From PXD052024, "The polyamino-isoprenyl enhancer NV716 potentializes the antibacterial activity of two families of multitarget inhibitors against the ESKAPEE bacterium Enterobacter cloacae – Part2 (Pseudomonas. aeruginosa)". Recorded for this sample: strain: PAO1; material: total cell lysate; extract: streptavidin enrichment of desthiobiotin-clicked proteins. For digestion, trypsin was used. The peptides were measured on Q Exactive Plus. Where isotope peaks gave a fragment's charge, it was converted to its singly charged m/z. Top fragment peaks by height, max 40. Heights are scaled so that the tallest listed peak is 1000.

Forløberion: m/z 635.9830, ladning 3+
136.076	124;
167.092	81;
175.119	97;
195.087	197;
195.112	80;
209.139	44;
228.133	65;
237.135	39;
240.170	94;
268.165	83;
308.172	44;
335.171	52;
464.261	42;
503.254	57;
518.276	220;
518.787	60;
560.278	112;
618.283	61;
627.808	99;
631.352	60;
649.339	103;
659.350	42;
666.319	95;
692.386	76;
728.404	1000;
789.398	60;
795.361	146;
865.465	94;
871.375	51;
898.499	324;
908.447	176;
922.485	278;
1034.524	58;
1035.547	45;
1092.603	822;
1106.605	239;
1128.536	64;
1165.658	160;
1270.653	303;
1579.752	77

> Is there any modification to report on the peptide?
Yes. Modification list: trioxidation on C8.

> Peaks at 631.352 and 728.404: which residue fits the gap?
It works out to 97.052, which fits proline (P) (residue mass 97.053).

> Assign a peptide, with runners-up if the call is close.
1. LNVHGGAC(+47.98)ALGHPIGASGAR (90%)

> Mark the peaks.
y_8 728.404, y_10 922.485, y_12 1106.605, y_18+++ 560.278, b_7 649.339, y_1 175.119, y_9 865.465, int(PIG) 268.165, y_17 1579.752, b_2 228.133, y_7 631.352, b_9 871.375, int(LGH) 308.172, b_4 464.261